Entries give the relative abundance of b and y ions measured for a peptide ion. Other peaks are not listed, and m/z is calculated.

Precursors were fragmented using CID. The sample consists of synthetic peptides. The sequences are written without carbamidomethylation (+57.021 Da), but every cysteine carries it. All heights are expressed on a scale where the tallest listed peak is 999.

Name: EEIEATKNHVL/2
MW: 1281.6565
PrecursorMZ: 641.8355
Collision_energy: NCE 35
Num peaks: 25
231.170 60 y2
259.092 190 b2
356.211 20 y6++
368.229 40 y3
372.177 40 b3
391.730 10 y7++
456.251 20 y8++
458.225 20 b8++
482.272 50 y4
501.219 30 b4
512.793 360 y9++
526.754 450 b9++
572.256 30 b5
576.288 999 b10++
577.314 100 y10++
610.367 120 y5
673.304 10 b6
711.415 80 y6
782.452 90 y7
801.399 20 b7
911.495 130 y8
915.442 20 b8
1024.579 170 y9
1052.501 90 b9
1153.621 100 y10

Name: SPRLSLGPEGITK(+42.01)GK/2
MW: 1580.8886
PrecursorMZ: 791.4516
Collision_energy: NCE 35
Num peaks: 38
341.193 120 b3
356.211 40 b7++
374.240 280 y3
387.721 30 y7++
436.248 40 y8++
454.277 100 b4
464.759 20 y9++
469.259 50 b9++
475.287 500 y4
497.769 80 b10++
521.301 30 y10++
541.309 210 b5
554.311 30 b11++
564.817 20 y11++
588.372 100 y5
604.835 80 b12++
621.359 80 y12++
645.393 609 y6
654.393 430 b6
689.888 200 b13++
699.409 519 y13++
711.415 430 b7
718.399 999 b14++
747.936 140 y14++
774.436 250 y7
808.468 80 b8
871.488 260 y8
928.510 549 y9
937.510 739 b9
994.532 280 b10
1041.594 210 y10
1107.616 799 b11
1128.626 200 y11
1208.663 460 b12
1241.710 170 y12
1378.769 450 b13
1397.811 40 y13
1435.790 260 b14

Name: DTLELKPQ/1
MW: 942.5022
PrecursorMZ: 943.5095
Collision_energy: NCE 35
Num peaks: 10
330.166 80 b3
372.224 110 y3
459.209 629 b4
485.308 110 y4
572.293 999 b5
614.351 30 y5
700.388 90 b6
727.435 20 y6
797.440 140 b7
828.483 220 y7